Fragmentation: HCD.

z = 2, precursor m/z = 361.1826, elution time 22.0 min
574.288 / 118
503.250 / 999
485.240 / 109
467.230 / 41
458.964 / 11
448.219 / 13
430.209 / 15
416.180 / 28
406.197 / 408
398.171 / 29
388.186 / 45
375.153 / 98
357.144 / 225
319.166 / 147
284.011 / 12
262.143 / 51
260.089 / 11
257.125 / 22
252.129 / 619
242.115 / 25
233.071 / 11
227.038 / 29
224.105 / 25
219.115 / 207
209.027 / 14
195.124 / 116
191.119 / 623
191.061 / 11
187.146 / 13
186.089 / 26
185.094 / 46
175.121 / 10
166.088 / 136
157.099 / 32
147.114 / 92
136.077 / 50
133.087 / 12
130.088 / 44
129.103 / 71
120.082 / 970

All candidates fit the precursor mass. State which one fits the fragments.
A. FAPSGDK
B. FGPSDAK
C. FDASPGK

A.

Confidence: 99%
Peak annotations: 120.082 F immonium, 129.103 y(1)-H2O, 130.088 y(1)-NH3, 147.114 y(1), 157.099 int PS-CO, 185.094 int PS, 191.119 a(2), 219.115 b(2), 224.105 int PSG-H2O, 242.115 int PSG, 252.129 y(5)(2+), 260.089 int SGD, 262.143 y(2), 319.166 y(3), 357.144 int PSGD, 388.186 y(4)-H2O, 406.197 y(4), 485.240 y(5)-H2O, 503.250 y(5), 574.288 y(6)